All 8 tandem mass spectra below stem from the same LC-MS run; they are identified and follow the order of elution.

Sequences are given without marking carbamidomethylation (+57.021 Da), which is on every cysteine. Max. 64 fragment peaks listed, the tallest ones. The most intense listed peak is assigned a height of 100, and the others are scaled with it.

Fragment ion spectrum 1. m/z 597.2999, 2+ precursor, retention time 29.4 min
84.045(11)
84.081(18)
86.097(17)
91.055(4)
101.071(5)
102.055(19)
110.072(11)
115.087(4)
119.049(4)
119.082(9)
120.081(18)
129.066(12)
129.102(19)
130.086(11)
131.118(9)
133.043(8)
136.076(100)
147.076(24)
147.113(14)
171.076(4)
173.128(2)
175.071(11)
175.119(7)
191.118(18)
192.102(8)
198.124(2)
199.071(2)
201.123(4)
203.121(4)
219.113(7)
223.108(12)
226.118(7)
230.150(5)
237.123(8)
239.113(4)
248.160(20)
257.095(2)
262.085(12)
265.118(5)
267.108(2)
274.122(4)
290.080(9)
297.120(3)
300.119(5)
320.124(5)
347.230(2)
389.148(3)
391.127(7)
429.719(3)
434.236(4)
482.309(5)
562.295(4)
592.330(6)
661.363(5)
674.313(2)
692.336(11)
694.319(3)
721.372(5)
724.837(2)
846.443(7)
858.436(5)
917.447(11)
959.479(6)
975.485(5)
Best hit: AFEGQVQTGTR (90%)
Share of listed intensity explained: 19%
Backbone bonds with an ion: 6 of 10
Source protein: Solute carrier family 2, facilitated glucose transporter member 3 (SLC2A3, P47843)
Fragment matches:
84.045(11) imm. E-18
84.081(18) ?
86.097(17) ?
91.055(4) ?
101.071(5) imm. Q
102.055(19) imm. E
110.072(11) ?
115.087(4) ?
119.049(4) ?
119.082(9) ?
120.081(18) imm. F
129.066(12) ?
129.102(19) ?
130.086(11) ?
131.118(9) ?
133.043(8) ?
136.076(100) ?
147.076(24) ?
147.113(14) ?
171.076(4) ?
173.128(2) ?
175.071(11) ?
175.119(7) y1
191.118(18) a2
192.102(8) ?
198.124(2) ?
199.071(2) ?
201.123(4) ?
203.121(4) ?
219.113(7) b2
223.108(12) ?
226.118(7) ?
230.150(5) ?
237.123(8) ?
239.113(4) ?
248.160(20) ?
257.095(2) ?
262.085(12) ?
265.118(5) ?
267.108(2) ?
274.122(4) ?
290.080(9) ?
297.120(3) ?
300.119(5) ?
320.124(5) ?
347.230(2) ?
389.148(3) ?
391.127(7) ?
429.719(3) ?
434.236(4) y4
482.309(5) ?
562.295(4) y5
592.330(6) ?
661.363(5) y6
674.313(2) ?
692.336(11) ?
694.319(3) ?
721.372(5) ?
724.837(2) ?
846.443(7) y8
858.436(5) ?
917.447(11) ?
959.479(6) ?
975.485(5) y9
Probable second peptide in the scan: SSYTCEVTHEGSTVTK (3+, m/z 595.94): 147.11: y1, 175.07: b2, 248.16: y2, 347.23: y3, 592.33: y6, 721.37: y7, 858.44: y8, 959.48: y9

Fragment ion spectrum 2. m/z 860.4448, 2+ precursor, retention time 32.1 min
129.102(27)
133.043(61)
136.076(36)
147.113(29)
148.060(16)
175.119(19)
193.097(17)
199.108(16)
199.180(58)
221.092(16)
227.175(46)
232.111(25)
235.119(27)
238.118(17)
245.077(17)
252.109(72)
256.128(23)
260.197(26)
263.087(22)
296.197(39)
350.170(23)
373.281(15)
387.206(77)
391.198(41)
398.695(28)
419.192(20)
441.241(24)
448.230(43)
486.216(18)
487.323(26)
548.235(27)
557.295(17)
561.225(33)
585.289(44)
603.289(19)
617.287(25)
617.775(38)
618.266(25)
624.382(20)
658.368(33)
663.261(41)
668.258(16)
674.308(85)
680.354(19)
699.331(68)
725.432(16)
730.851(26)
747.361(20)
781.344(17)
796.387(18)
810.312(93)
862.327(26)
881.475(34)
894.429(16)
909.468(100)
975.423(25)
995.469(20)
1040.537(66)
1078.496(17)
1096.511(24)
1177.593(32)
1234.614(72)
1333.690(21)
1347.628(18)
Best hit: ILCVGHGEETHNLLK (99%)
Share of listed intensity explained: 43%
Backbone bonds with an ion: 11 of 14
Fragment matches:
129.102(27) y1-18
133.043(61) imm. C(cam)
136.076(36) ?
147.113(29) y1
148.060(16) ?
175.119(19) ?
193.097(17) ?
199.108(16) ?
199.180(58) a2
221.092(16) ?
227.175(46) b2
232.111(25) ?
235.119(27) ?
238.118(17) ?
245.077(17) ?
252.109(72) int. GHG
256.128(23) ?
260.197(26) y2
263.087(22) ?
296.197(39) ?
350.170(23) ?
373.281(15) y3
387.206(77) b3
391.198(41) ?
398.695(28) ?
419.192(20) ?
441.241(24) ?
448.230(43) ?
486.216(18) ?
487.323(26) y4
548.235(27) ?
557.295(17) ?
561.225(33) ?
585.289(44) ?
603.289(19) ?
617.287(25) b11^2
617.775(38) ?
618.266(25) ?
624.382(20) y5
658.368(33) ?
663.261(41) ?
668.258(16) ?
674.308(85) b12^2
680.354(19) b6
699.331(68) ?
725.432(16) y6
730.851(26) b13^2
747.361(20) y13^2
781.344(17) ?
796.387(18) ?
810.312(93) ?
862.327(26) ?
881.475(34) ?
894.429(16) ?
909.468(100) ?
975.423(25) ?
995.469(20) b9
1040.537(66) y9
1078.496(17) b10-18
1096.511(24) b10
1177.593(32) y10
1234.614(72) y11
1333.690(21) y12
1347.628(18) ?

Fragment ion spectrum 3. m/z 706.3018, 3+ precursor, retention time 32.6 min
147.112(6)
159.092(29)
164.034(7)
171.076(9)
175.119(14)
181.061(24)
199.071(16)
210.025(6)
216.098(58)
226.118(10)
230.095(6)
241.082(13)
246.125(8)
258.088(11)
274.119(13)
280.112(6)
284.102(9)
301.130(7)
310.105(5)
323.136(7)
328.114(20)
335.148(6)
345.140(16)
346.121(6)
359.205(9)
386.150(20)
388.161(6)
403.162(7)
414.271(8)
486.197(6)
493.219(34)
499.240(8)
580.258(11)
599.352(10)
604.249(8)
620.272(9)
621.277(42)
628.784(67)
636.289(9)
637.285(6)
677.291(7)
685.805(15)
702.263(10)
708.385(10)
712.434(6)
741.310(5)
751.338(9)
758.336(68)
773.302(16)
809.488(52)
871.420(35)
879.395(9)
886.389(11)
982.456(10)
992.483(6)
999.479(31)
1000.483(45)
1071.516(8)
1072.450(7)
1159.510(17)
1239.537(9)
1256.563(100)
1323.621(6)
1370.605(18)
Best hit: SQEESWNPCQLHQGTCR (99%)
Share of listed intensity explained: 67%
Backbone bonds with an ion: 12 of 16
Fragment matches:
147.112(6) ?
159.092(29) imm. W
164.034(7) ?
171.076(9) ?
175.119(14) y1
181.061(24) ?
199.071(16) b2-17
210.025(6) ?
216.098(58) b2
226.118(10) ?
230.095(6) ?
241.082(13) ?
246.125(8) int. SW-28
258.088(11) ?
274.119(13) int. SW
280.112(6) ?
284.102(9) ?
301.130(7) int. WN
310.105(5) ?
323.136(7) ?
328.114(20) b3-17
335.148(6) y2
345.140(16) b3
346.121(6) int. EES
359.205(9) ?
386.150(20) int. PCQ
388.161(6) int. SWN
403.162(7) int. ESW
414.271(8) ?
486.197(6) ?
493.219(34) y4
499.240(8) ?
580.258(11) y9^2
599.352(10) ?
604.249(8) y5-17
620.272(9) y10-17^2
621.277(42) y5
628.784(67) y10^2
636.289(9) int. PCQLH
637.285(6) ?
677.291(7) y11-17^2
685.805(15) y11^2
702.263(10) ?
708.385(10) ?
712.434(6) ?
741.310(5) y6-17
751.338(9) ?
758.336(68) y6
773.302(16) ?
809.488(52) ?
871.420(35) y7
879.395(9) ?
886.389(11) ?
982.456(10) y8-17
992.483(6) ?
999.479(31) y8
1000.483(45) ?
1071.516(8) ?
1072.450(7) ?
1159.510(17) y9
1239.537(9) y10-17
1256.563(100) y10
1323.621(6) ?
1370.605(18) y11

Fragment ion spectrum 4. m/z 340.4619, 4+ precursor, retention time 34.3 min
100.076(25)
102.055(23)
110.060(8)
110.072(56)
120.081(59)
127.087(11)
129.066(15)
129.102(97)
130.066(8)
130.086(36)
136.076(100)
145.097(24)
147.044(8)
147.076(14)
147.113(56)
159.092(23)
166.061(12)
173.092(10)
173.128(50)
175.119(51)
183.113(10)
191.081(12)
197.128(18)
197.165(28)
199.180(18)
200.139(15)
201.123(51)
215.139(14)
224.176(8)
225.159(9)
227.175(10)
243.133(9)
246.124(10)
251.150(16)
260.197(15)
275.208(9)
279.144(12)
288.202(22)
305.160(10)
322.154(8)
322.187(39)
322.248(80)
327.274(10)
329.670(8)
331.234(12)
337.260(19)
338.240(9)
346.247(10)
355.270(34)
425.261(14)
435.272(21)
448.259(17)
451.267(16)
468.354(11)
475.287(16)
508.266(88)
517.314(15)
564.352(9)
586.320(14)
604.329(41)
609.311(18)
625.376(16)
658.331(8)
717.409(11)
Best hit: KLLLSSLEEAKK (99%)
Share of listed intensity explained: 27%
Backbone bonds with an ion: 8 of 11
Fragment matches:
100.076(25) ?
102.055(23) imm. E
110.060(8) ?
110.072(56) ?
120.081(59) ?
127.087(11) ?
129.066(15) ?
129.102(97) y1-18
130.066(8) ?
130.086(36) y1-17
136.076(100) ?
145.097(24) ?
147.044(8) ?
147.076(14) ?
147.113(56) y1
159.092(23) ?
166.061(12) ?
173.092(10) ?
173.128(50) ?
175.119(51) ?
183.113(10) ?
191.081(12) ?
197.128(18) ?
197.165(28) ?
199.180(18) ?
200.139(15) ?
201.123(51) ?
215.139(14) ?
224.176(8) b2-18
225.159(9) b2-17
227.175(10) ?
243.133(9) ?
246.124(10) ?
251.150(16) ?
260.197(15) ?
275.208(9) y2
279.144(12) ?
288.202(22) ?
305.160(10) ?
322.154(8) ?
322.187(39) ?
322.248(80) ?
327.274(10) a3
329.670(8) ?
331.234(12) ?
337.260(19) b3-18
338.240(9) b3-17
346.247(10) y3
355.270(34) b3
425.261(14) ?
435.272(21) ?
448.259(17) ?
451.267(16) ?
468.354(11) b4
475.287(16) y4
508.266(88) ?
517.314(15) ?
564.352(9) ?
586.320(14) y5-18
604.329(41) y5
609.311(18) ?
625.376(16) ?
658.331(8) ?
717.409(11) y6

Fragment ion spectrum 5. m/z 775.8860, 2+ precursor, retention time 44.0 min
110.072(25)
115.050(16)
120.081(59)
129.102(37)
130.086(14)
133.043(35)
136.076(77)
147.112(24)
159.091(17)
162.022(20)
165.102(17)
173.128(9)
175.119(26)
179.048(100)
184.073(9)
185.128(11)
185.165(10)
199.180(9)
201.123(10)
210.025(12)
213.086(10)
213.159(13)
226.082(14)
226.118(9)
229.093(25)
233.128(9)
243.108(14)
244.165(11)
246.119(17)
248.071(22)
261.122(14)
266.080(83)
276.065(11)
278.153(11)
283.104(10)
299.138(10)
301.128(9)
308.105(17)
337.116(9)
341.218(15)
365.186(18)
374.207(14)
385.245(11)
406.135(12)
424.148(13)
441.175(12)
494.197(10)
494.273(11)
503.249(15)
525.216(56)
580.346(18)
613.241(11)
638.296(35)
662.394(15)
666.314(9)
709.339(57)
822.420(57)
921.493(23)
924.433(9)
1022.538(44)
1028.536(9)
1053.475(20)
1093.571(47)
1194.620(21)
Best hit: GGNQTATVIALCSMK (99%)
Share of listed intensity explained: 39%
Backbone bonds with an ion: 13 of 14
Fragment matches:
110.072(25) ?
115.050(16) b2
120.081(59) ?
129.102(37) y1-18
130.086(14) y1-17
133.043(35) imm. C(cam)
136.076(77) ?
147.112(24) y1
159.091(17) ?
162.022(20) ?
165.102(17) ?
173.128(9) ?
175.119(26) ?
179.048(100) ?
184.073(9) ?
185.128(11) ?
185.165(10) ?
199.180(9) ?
201.123(10) ?
210.025(12) ?
213.086(10) ?
213.159(13) ?
226.082(14) ?
226.118(9) ?
229.093(25) b3
233.128(9) ?
243.108(14) ?
244.165(11) ?
246.119(17) ?
248.071(22) ?
261.122(14) ?
266.080(83) ?
276.065(11) ?
278.153(11) y2
283.104(10) ?
299.138(10) ?
301.128(9) ?
308.105(17) ?
337.116(9) ?
341.218(15) ?
365.186(18) y3
374.207(14) ?
385.245(11) int. ATVI
406.135(12) ?
424.148(13) ?
441.175(12) b5-17
494.197(10) ?
494.273(11) ?
503.249(15) ?
525.216(56) y4
580.346(18) ?
613.241(11) ?
638.296(35) y5
662.394(15) ?
666.314(9) ?
709.339(57) y6
822.420(57) y7
921.493(23) y8
924.433(9) ?
1022.538(44) y9
1028.536(9) ?
1053.475(20) ?
1093.571(47) y10
1194.620(21) y11

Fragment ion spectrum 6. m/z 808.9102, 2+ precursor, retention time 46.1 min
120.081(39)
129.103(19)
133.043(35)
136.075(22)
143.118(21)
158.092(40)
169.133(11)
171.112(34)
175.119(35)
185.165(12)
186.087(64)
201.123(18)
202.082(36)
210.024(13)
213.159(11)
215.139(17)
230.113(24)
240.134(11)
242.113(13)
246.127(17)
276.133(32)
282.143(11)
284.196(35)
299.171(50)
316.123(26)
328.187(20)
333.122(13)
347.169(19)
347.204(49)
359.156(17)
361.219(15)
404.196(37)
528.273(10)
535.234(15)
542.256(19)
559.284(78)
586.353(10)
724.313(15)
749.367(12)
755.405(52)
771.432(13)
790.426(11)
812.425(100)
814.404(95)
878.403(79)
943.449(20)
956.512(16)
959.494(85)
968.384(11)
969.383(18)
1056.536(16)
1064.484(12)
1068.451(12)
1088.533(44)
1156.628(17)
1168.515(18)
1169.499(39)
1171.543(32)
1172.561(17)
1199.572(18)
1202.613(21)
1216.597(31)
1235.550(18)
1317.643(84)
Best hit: SNNVGPVTVTIMPCK (90%)
Share of listed intensity explained: 11%
Backbone bonds with an ion: 6 of 14
Source protein: Uncharacterized protein (IL36G, A0AC11EUF4)
Fragment matches:
120.081(39) ?
129.103(19) y1-18
133.043(35) imm. C(cam)
136.075(22) ?
143.118(21) ?
158.092(40) ?
169.133(11) ?
171.112(34) ?
175.119(35) ?
185.165(12) ?
186.087(64) ?
201.123(18) ?
202.082(36) b2
210.024(13) ?
213.159(11) ?
215.139(17) ?
230.113(24) ?
240.134(11) ?
242.113(13) ?
246.127(17) ?
276.133(32) ?
282.143(11) ?
284.196(35) ?
299.171(50) ?
316.123(26) b3
328.187(20) ?
333.122(13) ?
347.169(19) ?
347.204(49) ?
359.156(17) ?
361.219(15) ?
404.196(37) y3
528.273(10) ?
535.234(15) y4
542.256(19) ?
559.284(78) ?
586.353(10) ?
724.313(15) ?
749.367(12) y6
755.405(52) ?
771.432(13) ?
790.426(11) ?
812.425(100) ?
814.404(95) ?
878.403(79) ?
943.449(20) ?
956.512(16) ?
959.494(85) ?
968.384(11) ?
969.383(18) ?
1056.536(16) ?
1064.484(12) ?
1068.451(12) ?
1088.533(44) ?
1156.628(17) ?
1168.515(18) ?
1169.499(39) ?
1171.543(32) ?
1172.561(17) ?
1199.572(18) ?
1202.613(21) y11
1216.597(31) ?
1235.550(18) ?
1317.643(84) ?
Probable second peptide in the scan: NAITQEFGPVPDTAR (2+, m/z 808.41): 175.12: y1, 186.09: b2, 299.17: b3, 347.20: y3, 528.27: b5, 559.28: y5, 755.41: y7, 812.43: y8, 959.49: y9, 1088.53: y10, 1216.60: y11, 1317.64: y12

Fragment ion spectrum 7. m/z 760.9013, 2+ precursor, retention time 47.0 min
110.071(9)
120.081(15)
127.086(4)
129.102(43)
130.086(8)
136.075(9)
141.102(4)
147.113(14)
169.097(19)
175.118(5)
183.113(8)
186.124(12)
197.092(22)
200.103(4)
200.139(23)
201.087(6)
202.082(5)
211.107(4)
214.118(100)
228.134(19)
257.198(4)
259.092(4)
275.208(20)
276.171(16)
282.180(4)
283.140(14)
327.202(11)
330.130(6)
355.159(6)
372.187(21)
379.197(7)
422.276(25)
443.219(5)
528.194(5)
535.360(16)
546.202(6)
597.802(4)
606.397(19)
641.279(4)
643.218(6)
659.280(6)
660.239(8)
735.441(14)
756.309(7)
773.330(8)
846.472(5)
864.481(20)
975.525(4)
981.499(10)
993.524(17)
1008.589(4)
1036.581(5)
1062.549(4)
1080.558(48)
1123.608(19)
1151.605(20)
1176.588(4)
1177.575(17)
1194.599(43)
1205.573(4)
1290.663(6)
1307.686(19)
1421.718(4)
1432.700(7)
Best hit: VNLNSEEEALFKK (99%)
Share of listed intensity explained: 71%
Backbone bonds with an ion: 12 of 12
Source protein: Lactate dehydrogenase C (LDHC, A0AC11EIN3)
Fragment matches:
110.071(9) ?
120.081(15) imm. F
127.086(4) ?
129.102(43) y1-18
130.086(8) y1-17
136.075(9) ?
141.102(4) ?
147.113(14) y1
169.097(19) ?
175.118(5) ?
183.113(8) ?
186.124(12) a2
197.092(22) b2-17
200.103(4) ?
200.139(23) int. NL-28
201.087(6) int. EA
202.082(5) int. NS
211.107(4) ?
214.118(100) b2
228.134(19) int. NL
257.198(4) y2-18
259.092(4) int. EE
275.208(20) y2
276.171(16) int. FK
282.180(4) ?
283.140(14) ?
327.202(11) b3
330.130(6) int. EEA
355.159(6) ?
372.187(21) ?
379.197(7) ?
422.276(25) y3
443.219(5) ?
528.194(5) ?
535.360(16) y4
546.202(6) ?
597.802(4) y10^2
606.397(19) y5
641.279(4) ?
643.218(6) ?
659.280(6) ?
660.239(8) ?
735.441(14) y6
756.309(7) ?
773.330(8) ?
846.472(5) y7-18
864.481(20) y7
975.525(4) ?
981.499(10) ?
993.524(17) y8
1008.589(4) ?
1036.581(5) ?
1062.549(4) y9-18
1080.558(48) y9
1123.608(19) ?
1151.605(20) ?
1176.588(4) y10-18
1177.575(17) y10-17
1194.599(43) y10
1205.573(4) ?
1290.663(6) y11-17
1307.686(19) y11
1421.718(4) y12
1432.700(7) ?

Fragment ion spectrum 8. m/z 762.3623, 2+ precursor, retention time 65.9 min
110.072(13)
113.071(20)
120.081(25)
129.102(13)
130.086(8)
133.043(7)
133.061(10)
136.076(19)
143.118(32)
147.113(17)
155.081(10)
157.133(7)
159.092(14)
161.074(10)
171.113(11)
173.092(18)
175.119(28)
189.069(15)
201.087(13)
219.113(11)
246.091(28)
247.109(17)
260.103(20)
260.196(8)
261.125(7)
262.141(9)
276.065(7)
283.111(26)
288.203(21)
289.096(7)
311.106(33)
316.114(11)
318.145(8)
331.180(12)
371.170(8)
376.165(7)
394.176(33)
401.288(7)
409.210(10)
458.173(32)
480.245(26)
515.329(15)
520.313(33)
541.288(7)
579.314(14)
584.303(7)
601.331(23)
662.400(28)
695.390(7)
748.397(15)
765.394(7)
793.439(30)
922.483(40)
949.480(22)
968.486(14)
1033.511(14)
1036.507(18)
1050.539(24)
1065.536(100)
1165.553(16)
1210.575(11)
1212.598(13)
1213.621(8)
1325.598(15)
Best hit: GMGIESPSWVAFDK (99%)
Share of listed intensity explained: 23%
Backbone bonds with an ion: 11 of 13
Fragment matches:
110.072(13) ?
113.071(20) ?
120.081(25) imm. F
129.102(13) y1-18
130.086(8) y1-17
133.043(7) ?
133.061(10) ?
136.076(19) ?
143.118(32) ?
147.113(17) y1
155.081(10) ?
157.133(7) ?
159.092(14) imm. W
161.074(10) a2
171.113(11) ?
173.092(18) ?
175.119(28) ?
189.069(15) b2
201.087(13) ?
219.113(11) ?
246.091(28) b3
247.109(17) ?
260.103(20) ?
260.196(8) ?
261.125(7) ?
262.141(9) y2
276.065(7) ?
283.111(26) ?
288.203(21) ?
289.096(7) ?
311.106(33) ?
316.114(11) ?
318.145(8) ?
331.180(12) ?
371.170(8) int. PSW
376.165(7) ?
394.176(33) ?
401.288(7) ?
409.210(10) y3
458.173(32) ?
480.245(26) y4
515.329(15) ?
520.313(33) ?
541.288(7) ?
579.314(14) y5
584.303(7) ?
601.331(23) ?
662.400(28) ?
695.390(7) ?
748.397(15) ?
765.394(7) y6
793.439(30) ?
922.483(40) ?
949.480(22) y8
968.486(14) ?
1033.511(14) ?
1036.507(18) y9
1050.539(24) ?
1065.536(100) ?
1165.553(16) y10
1210.575(11) ?
1212.598(13) ?
1213.621(8) ?
1325.598(15) ?
Probable second peptide in the scan: M[Oxidation]YFPGYFPSELR (2+, m/z 761.86): 175.12: y1, 288.20: y2, 311.11: b2, 458.17: b3, 601.33: y5, 748.40: y6, 968.49: y8, 1065.54: y9, 1212.60: y10

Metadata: The material is from Ovis aries. Experimental condition: strain: hair sheep. The digestion used trypsin. The data come from Q Exactive Plus.